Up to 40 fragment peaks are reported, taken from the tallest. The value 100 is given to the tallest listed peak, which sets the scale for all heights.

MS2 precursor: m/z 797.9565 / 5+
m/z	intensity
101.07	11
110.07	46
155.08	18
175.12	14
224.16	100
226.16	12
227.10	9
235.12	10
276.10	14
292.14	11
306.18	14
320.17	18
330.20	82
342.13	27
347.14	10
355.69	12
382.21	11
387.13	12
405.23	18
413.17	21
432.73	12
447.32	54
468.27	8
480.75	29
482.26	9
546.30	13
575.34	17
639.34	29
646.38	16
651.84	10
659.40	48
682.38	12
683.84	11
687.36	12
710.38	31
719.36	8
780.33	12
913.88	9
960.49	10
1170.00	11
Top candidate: [+144.1021]-M[+15.9949]LPHAPGVQM[+15.9949]QAIPEDAVHEDS[+79.9663]GDEDGEDPDK[+144.1021]R
Confidence: strong
Elemental formula: C156[13C]6H254N45[15N]2O64PS2; Error: +1.9 ppm; From protein: Histone deacetylase 2 (Hdac2, P70288); Stretches of unproven order: P3-H4, P6-G7, M10-Q11, I13-D26, G27-D29, P30-D31
Annotated peaks: 224.16 = y2++, 330.20 = y4++, 447.32 = y2+, 659.40 = y4+, 110.07 = imm. H, 710.38 = b5+, 480.75 = y7++, 639.34 = b4+, 342.13 = int PED, 413.17 = int PEDA, 405.23 = b2+, 320.17 = b4++, 155.08 = int PG, 575.34 = b4-CH4SO+, 646.38 = b5-CH4SO+, 276.10 = int QM[+15.9949], 175.12 = y1+, 546.30 = b9++, 355.69 = b5++, 432.73 = b7++, 682.38 = a5+, 382.21 = int PGVQ, 101.07 = imm. Q, 683.84 = b11++, 292.14 = b1+, 347.14 = int M[+15.9949]QA, 235.12 = int PH, 960.49 = y7+, 913.88 = y15-H3PO4++, 482.26 = b8++, 227.10 = int PE, 719.36 = b12++

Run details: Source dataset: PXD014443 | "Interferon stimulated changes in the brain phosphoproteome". The sample was prepared from Mus musculus. Sample conditions: material: primary astrocytes; extract: singly phosphorylated peptides; fraction: 2. Digestion was done with trypsin. Tandem mass spectra were obtained on Q Exactive.